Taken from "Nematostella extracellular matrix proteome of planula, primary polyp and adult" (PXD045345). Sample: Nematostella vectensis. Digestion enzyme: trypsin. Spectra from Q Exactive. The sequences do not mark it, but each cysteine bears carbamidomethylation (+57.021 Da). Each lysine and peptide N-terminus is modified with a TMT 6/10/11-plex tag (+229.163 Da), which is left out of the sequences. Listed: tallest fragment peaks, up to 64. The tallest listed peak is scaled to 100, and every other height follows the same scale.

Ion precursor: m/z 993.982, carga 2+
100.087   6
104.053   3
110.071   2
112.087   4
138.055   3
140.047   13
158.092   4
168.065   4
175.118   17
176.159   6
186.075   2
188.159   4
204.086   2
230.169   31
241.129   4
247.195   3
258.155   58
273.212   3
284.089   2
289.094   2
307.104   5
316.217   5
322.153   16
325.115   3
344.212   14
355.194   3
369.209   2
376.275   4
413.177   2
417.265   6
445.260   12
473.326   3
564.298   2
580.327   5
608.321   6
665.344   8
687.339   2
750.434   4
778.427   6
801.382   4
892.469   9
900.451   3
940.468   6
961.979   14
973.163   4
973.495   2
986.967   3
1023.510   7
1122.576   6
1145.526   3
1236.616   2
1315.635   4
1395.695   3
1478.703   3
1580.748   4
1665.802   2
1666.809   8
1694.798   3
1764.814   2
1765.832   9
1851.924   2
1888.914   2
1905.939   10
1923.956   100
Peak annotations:
mz,ion
258.155,y(2)-64
230.169,tag ion
175.118,y(1)
322.153,y(2)
344.212,b(1)
961.979,prec-64^2
445.260,b(2)
892.469,b(6)
665.344,b(4)
1023.510,b(7)
608.321,b(3)
778.427,b(5)
1122.576,b(8)
417.265,a(2)
316.217,a(1)
580.327,a(3)
750.434,a(5)
112.087,R-17 immonium
1315.635,y(13)-64
158.092,y(1)-17
801.382,y(8)-64
900.451,y(9)-64
1478.703,y(14)-64
104.053,M immonium
1145.526,y(11)-64
1665.802,b(14)
1236.616,b(9)
687.339,y(7)-64
First choice: NTYGLNMVNGTVGDM(ox)R
ID confidence: 0.99
Other contenders: nothing close
Elemental formula: C79[13C]4H136N23[15N]O28S2 | Theoretical neutral mass: 1985.9502 Da | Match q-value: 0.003 | Measured neutral mass: 1985.949 Da | Order not fixed by the main ion series: G10-D14